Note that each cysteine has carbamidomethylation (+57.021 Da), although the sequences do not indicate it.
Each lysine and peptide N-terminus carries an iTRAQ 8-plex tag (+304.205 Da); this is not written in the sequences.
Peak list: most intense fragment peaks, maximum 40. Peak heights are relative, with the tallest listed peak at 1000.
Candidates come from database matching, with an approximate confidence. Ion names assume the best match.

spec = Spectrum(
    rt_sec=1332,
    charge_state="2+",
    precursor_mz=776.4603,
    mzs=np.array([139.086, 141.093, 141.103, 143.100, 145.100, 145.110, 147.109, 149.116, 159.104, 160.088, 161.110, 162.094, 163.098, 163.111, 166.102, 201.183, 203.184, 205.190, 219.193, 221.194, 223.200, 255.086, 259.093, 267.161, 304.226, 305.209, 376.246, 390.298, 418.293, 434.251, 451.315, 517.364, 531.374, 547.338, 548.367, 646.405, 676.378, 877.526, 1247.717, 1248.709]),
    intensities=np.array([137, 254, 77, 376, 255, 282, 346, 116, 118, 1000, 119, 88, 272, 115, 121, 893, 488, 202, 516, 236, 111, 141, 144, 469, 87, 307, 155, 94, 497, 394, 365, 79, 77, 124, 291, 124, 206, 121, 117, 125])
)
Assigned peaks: 451.32 (y1), 548.37 (y2), 418.29 (b1), 531.37 (b2), 646.41 (b3), 390.30 (a1), 305.21 (tag ion)
Sequences that fit:
1. LIDAGETPK - 90%
Chemical formula: C55[13C]14H118N16[15N]2O21
Precursor error: -4.4 ppm
Bond coverage: 5 of 8
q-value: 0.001
Organism: Microcystis aeruginosa
Observed mass: 1550.906 Da
Order taken from the database: A4-T7

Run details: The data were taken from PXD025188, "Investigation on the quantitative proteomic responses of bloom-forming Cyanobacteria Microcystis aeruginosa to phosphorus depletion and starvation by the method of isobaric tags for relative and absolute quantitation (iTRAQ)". Sampled organism(s): Microcystis aeruginosa. enzyme=trypsin. Instrument used: Q Exactive HF. Fragmentation used: HCD.